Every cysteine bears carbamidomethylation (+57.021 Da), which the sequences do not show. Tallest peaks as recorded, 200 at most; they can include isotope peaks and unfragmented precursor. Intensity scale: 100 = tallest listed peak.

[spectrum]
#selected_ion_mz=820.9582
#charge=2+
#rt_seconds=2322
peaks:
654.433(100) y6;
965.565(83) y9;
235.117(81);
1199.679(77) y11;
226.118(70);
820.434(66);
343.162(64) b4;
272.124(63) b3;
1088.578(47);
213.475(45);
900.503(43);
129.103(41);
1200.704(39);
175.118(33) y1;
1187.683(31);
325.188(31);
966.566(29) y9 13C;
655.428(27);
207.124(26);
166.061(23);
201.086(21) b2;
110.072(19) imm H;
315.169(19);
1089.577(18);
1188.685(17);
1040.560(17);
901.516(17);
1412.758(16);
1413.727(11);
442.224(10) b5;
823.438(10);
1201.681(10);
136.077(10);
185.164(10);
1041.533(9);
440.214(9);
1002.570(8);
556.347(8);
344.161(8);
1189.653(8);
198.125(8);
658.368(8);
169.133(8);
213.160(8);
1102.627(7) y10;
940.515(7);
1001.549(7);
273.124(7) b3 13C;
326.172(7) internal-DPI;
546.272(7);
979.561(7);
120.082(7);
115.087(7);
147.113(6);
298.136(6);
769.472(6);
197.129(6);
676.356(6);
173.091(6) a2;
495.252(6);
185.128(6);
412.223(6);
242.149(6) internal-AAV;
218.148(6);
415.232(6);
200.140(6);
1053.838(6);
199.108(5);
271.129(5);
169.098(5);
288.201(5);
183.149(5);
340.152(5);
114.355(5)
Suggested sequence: AEAAVPHPVDPIVLGR, very high, 99%
Formula: C74H121N21O21
Monoisotopic mass: 1639.9046 Da
Intensity explained: 36%
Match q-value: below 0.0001
Species: Mycobacterium tuberculosis
Observed mass: 1639.902 Da
Order not fixed by the main ion series: A1-E2, P8-D10, P11-G15

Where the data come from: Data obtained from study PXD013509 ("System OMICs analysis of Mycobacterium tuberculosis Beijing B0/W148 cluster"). Sample source (organism): Mycobacterium tuberculosis. Sample conditions: material: cells; medium: Middlebrook 7H9 with OADC; extract: whole-cell lysate, in-gel trypsin digest. Proteins were cut into peptides with trypsin. The instrument was Q Exactive.